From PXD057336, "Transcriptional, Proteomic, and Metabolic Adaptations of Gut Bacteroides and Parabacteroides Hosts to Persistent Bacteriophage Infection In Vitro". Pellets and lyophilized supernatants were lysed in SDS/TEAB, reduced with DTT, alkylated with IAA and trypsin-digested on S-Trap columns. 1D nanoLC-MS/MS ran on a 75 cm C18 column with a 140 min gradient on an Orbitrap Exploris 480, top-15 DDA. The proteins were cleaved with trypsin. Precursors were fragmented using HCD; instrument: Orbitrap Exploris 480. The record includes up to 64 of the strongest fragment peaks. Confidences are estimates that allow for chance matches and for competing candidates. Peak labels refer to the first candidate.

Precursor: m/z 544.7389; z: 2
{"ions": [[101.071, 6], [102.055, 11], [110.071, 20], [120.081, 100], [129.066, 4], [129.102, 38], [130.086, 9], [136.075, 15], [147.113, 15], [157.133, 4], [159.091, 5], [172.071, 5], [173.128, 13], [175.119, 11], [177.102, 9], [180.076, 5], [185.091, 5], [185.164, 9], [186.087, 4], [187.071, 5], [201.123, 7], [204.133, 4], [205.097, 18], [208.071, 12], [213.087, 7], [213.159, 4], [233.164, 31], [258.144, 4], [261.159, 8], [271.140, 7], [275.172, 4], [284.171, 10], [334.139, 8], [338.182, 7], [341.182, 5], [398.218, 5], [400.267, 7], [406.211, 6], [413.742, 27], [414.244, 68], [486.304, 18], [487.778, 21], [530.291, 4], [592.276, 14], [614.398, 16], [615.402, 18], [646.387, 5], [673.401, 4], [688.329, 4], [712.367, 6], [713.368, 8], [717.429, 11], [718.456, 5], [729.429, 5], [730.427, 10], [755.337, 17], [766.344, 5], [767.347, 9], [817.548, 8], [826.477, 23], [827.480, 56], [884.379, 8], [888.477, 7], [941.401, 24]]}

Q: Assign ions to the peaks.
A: 147.113 = y1 +K, 275.172 = y2 +Q, 406.211 = y3 +M, 592.276 = y5 +GE, 755.337 = y6 +Y, 884.379 = y7 +E, 941.401 = y8 +G, 205.097 = b2 +FG, 334.139 = b3 +E, 129.102 = y1-H2O, 130.086 = y1-NH3, 258.144 = y2-NH3, 177.102 = a2, 101.071 = imm. Q, 102.055 = imm. E, 120.081 = imm. F, 136.075 = imm. Y

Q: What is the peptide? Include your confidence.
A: FGEYGEMQK (prob. 99%)
Further peaks fit a co-eluting peptide: IFPDKPITR, 2+, precursor 543.82. Ions: 175.119 = y1, 261.159 = b2, 486.304 = y4, 614.398 = y5, 729.429 = y6, 826.477 = y7